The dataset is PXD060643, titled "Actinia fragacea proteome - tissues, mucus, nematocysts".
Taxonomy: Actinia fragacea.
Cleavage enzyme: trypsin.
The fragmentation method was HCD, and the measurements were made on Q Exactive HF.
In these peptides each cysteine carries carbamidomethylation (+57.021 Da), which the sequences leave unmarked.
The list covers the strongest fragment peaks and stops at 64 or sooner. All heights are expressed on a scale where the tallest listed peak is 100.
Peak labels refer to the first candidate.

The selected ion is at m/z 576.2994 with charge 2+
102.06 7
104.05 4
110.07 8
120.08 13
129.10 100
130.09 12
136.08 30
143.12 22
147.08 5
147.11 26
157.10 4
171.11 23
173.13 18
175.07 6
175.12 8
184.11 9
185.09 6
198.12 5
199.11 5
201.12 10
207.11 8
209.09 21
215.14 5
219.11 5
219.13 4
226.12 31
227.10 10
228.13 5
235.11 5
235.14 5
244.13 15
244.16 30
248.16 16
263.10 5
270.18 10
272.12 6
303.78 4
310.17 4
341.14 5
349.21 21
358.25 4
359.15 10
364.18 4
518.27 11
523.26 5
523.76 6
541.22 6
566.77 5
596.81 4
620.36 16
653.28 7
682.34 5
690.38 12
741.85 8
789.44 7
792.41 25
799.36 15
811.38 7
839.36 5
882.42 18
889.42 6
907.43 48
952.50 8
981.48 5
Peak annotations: 102.06 immonium E | 129.10 y1-H2O | 130.09 y1-NH3 | 136.08 immonium Y | 143.12 a2 | 147.11 y1 | 171.11 b2 | 270.18 b3 | 310.17 y2 | 682.34 y6 | 811.38 y7 | 882.42 y8 | 981.48 y9
Proposed sequence: GLVAEDTGVYK (99%)
Calculated mass: 1150.5870 Da
Mass error: -2.4 ppm
Share of listed intensity explained: 34%
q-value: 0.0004
Order not fixed by the main ion series: G1-L2, D6-V9